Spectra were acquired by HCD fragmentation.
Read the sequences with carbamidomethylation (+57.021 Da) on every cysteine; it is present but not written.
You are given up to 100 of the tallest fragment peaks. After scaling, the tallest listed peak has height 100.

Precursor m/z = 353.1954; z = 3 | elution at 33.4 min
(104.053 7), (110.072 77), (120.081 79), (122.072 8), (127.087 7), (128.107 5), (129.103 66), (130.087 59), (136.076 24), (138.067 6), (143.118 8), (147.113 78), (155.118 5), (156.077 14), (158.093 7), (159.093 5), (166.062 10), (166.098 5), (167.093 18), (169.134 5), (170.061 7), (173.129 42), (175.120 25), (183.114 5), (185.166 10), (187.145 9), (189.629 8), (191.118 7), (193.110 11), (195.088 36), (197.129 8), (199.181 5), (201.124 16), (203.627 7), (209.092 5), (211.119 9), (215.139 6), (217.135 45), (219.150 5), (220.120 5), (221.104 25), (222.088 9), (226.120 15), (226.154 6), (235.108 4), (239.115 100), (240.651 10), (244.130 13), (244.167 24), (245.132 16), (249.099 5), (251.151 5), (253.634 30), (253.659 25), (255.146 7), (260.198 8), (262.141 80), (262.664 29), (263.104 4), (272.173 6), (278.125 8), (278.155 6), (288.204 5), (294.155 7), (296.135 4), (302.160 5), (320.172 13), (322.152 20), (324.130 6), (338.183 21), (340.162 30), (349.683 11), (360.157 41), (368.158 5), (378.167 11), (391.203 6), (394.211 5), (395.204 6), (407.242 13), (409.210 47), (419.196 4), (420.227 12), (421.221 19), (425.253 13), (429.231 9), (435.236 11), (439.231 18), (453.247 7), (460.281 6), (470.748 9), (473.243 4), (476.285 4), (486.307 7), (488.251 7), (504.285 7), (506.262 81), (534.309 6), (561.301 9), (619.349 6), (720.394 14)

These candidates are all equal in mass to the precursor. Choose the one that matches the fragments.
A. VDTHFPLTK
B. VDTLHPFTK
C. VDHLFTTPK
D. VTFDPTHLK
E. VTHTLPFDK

Select E (VTHTLPFDK).

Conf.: confident
Marked peaks:
Imm-H: 110.072
Imm-F: 120.081
y(1)-H2O: 129.103
y(1)-NH3: 130.087
y(1): 147.113
a(2): 173.129
b(2)-H2O: 183.114
internal-TL-CO: 187.145
internal-TL-H2O: 197.129
b(2): 201.124
internal-TH-CO: 211.119
internal-TL: 215.139
internal-PF-CO: 217.135
b(4)²⁺: 220.120
internal-TH-H2O: 221.104
internal-FD-CO: 235.108
internal-TH: 239.115
y(2)-H2O: 244.130
internal-PF: 245.132
y(4)²⁺: 253.634
y(2): 262.141
internal-FD: 263.104
b(3)-H2O: 320.172
internal-THT-H2O: 322.152
b(3): 338.183
internal-THT: 340.162
internal-PFD: 360.157
y(3)-H2O: 391.203
y(3): 409.210
y(7)-H2O²⁺: 420.227
b(4)-H2O: 421.221
y(7)²⁺: 429.231
b(4): 439.231
internal-THTL: 453.247
y(8)-H2O²⁺: 470.748
internal-LPFD: 473.243
y(4)-H2O: 488.251
y(4): 506.262
b(5)-H2O: 534.309
y(5): 619.349
y(6): 720.394